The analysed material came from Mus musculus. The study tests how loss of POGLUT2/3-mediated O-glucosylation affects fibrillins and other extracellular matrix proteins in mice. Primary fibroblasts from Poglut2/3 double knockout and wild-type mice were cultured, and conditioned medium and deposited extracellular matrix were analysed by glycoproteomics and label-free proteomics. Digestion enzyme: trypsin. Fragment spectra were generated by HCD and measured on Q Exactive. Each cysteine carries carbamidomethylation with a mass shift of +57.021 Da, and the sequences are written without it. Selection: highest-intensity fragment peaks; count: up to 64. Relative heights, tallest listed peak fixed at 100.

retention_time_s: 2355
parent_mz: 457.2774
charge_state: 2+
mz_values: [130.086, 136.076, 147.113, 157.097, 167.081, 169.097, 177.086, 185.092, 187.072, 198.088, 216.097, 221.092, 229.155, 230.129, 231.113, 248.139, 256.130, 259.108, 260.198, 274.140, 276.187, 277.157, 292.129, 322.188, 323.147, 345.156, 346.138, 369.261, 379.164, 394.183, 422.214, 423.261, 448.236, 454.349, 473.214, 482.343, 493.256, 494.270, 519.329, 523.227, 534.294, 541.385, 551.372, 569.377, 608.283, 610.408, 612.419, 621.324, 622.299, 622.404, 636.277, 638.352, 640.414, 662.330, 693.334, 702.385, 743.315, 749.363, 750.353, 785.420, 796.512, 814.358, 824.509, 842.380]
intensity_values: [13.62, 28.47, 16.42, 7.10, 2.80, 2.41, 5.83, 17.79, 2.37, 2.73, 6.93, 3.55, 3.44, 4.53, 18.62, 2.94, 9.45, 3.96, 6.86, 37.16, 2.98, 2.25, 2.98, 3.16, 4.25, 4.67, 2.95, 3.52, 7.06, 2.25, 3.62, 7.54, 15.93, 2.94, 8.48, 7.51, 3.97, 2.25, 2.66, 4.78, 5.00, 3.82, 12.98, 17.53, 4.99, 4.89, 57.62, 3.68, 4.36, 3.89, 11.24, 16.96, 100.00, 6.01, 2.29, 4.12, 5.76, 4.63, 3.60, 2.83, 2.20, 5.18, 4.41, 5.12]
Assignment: RVIISAPSA
How sure: confident
Modified residues: none | Chemical formula: C40H72N12O12 | Error: +1.1 ppm | Stretches of unproven order: R1-I3, S8-A9
Peak assignments: 177.086: y2; 256.130: y3-H2O; 274.140: y3; 276.187: b5-H2O^2+; 369.261: b3; 454.349: a4; 482.343: b4; 541.385: a5; 551.372: b5-H2O; 569.377: b5; 612.419: a6; 622.404: b6-H2O; 640.414: b6